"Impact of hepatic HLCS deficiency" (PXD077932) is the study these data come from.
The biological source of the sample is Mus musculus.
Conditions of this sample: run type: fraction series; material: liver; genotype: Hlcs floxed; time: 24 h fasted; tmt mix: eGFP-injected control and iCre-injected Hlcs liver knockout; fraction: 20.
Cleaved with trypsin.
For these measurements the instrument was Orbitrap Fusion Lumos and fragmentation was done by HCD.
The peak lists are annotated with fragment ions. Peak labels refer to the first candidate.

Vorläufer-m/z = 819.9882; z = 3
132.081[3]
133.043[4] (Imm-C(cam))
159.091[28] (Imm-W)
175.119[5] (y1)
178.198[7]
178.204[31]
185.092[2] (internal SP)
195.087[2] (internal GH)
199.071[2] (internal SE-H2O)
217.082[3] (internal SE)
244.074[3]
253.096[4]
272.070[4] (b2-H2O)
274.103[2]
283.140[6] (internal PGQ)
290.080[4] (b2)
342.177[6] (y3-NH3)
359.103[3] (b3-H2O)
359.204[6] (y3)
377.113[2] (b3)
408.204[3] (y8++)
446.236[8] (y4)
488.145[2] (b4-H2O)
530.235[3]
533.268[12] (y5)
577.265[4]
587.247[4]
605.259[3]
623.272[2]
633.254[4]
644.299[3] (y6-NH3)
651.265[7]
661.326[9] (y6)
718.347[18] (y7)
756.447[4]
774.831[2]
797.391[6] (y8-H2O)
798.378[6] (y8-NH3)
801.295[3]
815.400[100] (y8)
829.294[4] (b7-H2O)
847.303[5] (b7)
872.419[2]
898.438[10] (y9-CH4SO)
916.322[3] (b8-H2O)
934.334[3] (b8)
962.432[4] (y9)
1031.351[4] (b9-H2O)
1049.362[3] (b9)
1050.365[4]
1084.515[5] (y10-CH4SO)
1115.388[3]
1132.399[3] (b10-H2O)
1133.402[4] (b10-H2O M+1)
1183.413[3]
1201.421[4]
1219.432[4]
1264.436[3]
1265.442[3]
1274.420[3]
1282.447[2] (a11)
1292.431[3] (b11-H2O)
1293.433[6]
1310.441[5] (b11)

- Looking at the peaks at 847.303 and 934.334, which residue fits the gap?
  Gap of 87.031 observed, consistent with residue mass 87.032 for serine (S).

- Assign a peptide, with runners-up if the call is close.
  EC[+57.0215]SEFGHSDTC[+57.0215]WM[+15.9949]PGQSSPSR
ID confidence: 0.99

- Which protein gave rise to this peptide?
  Protocadherin 1 (Pcdh1, F7BJK1), residues 962 to 982.

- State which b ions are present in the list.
  b2, b3, b7, b8, b9 and b11.

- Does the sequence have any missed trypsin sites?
  Count: 0.